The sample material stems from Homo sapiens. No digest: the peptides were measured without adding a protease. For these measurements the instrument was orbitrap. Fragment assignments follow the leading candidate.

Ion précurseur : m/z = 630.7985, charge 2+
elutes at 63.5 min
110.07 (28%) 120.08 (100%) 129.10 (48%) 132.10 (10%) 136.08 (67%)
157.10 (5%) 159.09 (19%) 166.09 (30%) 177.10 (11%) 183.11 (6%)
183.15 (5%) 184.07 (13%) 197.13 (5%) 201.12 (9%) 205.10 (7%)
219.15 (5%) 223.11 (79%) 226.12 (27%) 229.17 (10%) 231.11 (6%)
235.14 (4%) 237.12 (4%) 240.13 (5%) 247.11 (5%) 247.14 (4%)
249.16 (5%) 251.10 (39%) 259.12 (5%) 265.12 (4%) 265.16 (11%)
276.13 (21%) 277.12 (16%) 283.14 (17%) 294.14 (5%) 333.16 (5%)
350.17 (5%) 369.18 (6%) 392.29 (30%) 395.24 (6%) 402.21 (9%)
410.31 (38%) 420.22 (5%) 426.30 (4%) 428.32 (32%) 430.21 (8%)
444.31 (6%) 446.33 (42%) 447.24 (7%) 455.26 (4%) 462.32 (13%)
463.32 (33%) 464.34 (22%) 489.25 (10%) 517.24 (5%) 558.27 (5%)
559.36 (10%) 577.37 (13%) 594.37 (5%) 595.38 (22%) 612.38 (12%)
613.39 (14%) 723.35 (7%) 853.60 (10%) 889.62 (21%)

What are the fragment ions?
166.09 y1 +F, 294.14 y2 +Q, 723.35 y6, 251.10 b2 +SY, 350.17 b3 +V, 276.13 y2-H2O, 277.12 y2-NH3, 223.11 a2, 283.14 internal PQG, 333.16 internal QGF, 430.21 internal PQGF, 558.27 internal PQGFQ, 120.08 Imm-F, 136.08 Imm-Y

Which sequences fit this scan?
SYVTSPQGFQF (very high, 99%)